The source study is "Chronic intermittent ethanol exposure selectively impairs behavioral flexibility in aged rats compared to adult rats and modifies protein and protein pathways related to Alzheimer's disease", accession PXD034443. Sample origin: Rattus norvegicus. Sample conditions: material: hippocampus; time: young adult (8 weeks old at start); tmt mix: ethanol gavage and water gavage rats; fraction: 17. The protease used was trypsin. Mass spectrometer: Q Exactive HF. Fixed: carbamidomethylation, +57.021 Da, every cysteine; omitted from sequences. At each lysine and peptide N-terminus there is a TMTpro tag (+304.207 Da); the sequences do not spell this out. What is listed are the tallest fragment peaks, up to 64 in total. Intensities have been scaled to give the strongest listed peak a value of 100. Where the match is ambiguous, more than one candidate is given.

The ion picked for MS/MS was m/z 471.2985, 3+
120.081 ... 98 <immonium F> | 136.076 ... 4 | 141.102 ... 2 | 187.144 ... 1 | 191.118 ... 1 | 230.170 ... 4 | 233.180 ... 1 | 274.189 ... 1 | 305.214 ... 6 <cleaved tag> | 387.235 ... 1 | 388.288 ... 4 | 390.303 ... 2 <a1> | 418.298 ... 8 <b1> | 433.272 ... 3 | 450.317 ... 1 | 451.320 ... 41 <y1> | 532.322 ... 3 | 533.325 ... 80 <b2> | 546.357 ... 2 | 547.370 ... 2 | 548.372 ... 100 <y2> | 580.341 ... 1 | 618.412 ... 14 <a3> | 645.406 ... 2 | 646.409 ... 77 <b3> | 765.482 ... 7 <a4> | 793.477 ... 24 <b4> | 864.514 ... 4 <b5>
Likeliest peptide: LDIFAPK
P(correct): 99%
PTMs: only the fixed ones; Molecular formula: C55[13C]14H112N10[15N]4O16; Calculated monoisotopic mass: 1410.8732 Da; Share of listed intensity explained: 93%; Bond coverage: 6 of 6; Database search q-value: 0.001